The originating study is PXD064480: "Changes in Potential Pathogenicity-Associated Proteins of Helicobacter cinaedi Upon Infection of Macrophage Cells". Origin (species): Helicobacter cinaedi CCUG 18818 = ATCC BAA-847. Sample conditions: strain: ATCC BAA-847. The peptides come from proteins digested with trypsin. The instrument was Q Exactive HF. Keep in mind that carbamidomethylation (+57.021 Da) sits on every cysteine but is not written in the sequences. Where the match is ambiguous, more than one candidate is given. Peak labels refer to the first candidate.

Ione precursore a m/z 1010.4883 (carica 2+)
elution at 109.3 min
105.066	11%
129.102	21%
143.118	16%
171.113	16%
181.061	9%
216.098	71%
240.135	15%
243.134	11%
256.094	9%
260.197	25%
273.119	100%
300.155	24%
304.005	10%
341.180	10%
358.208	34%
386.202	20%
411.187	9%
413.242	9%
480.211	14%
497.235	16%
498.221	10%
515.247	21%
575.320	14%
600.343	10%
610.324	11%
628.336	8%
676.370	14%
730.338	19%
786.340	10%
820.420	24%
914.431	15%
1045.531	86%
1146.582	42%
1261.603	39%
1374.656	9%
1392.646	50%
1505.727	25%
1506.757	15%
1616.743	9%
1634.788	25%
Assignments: {"143.12": "internal GI-CO", "171.11": "internal GI", "216.10": "b(2)", "243.13": "internal IE", "256.09": "b(3)-NH3", "260.20": "y(2)", "273.12": "b(3)", "300.16": "internal GIE", "358.21": "a(4)", "386.20": "b(4)", "413.24": "internal GIEI", "497.24": "b(5)-H2O", "498.22": "b(5)-NH3", "515.25": "b(5)", "575.32": "y(4)", "610.32": "b(6)-H2O", "628.34": "b(6)", "676.37": "y(5)", "820.42": "y(7)", "1045.53": "y(9)", "1146.58": "y(10)", "1261.60": "y(11)", "1392.65": "y(12)", "1505.73": "y(13)", "1616.74": "y(14)-H2O", "1634.79": "y(14)"}
Candidate sequences:
1. SQGIEIMDTPQGSTWEKI: 99%
Formula: C87H138N22O31S
Calculated monoisotopic mass: 2018.9619 Da
Precursor mass error: +0.1 ppm
Explained intensity: 80%
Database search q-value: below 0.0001
Taxon: Helicobacter cinaedi